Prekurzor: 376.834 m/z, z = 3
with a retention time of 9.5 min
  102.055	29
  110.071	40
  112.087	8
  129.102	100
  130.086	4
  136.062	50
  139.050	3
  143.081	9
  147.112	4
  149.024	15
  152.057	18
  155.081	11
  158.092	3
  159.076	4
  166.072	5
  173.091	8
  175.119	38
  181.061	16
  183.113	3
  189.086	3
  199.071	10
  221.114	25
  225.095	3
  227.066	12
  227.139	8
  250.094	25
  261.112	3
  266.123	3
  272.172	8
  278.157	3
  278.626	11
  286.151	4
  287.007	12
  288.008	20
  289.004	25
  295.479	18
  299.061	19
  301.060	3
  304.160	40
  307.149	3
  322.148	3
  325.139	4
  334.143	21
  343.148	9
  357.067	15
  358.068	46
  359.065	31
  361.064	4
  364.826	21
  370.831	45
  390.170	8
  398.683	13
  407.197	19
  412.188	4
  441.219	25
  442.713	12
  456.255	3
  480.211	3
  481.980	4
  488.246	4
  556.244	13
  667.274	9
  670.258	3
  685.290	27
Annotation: 175.119 is y(1) +R | 304.160 is y(2) +E | 441.219 is y(3) +H | 221.114 is y(3)++ | 556.244 is y(4) +D | 278.626 is y(4)++ | 685.290 is y(5) +E | 343.148 is y(5)++ | 407.197 is y(6)++ +K | 442.713 is y(7)++ +A | 295.479 is y(7)+++ | 158.092 is y(1)-NH3 | 286.151 is y(2)-H2O | 667.274 is y(5)-H2O | 334.143 is y(5)-H2O++ | 398.683 is y(6)-NH3++ | 227.066 is b(2)-H2O | 102.055 is a(1) | 370.831 is p-H2O+++ | 110.071 is immonium H | 112.087 is immonium R-NH3
Proposed peptides:
- EDAKEDHER | 0.99
Calculated mass: 1127.4843 Da
Share of listed intensity explained: 43%
Cleavages seen: 7 of 8
Measured neutral mass: 1127.480 Da
Residues whose order the peaks leave open: E1-D2

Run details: Sample: Homo sapiens. Sample conditions: run type: fraction series; strain: HCCLM3; material: cells; health: hepatocellular carcinoma; method: Q Exactive, data-dependent LC-MS/MS. Method used for fragmentation: HCD.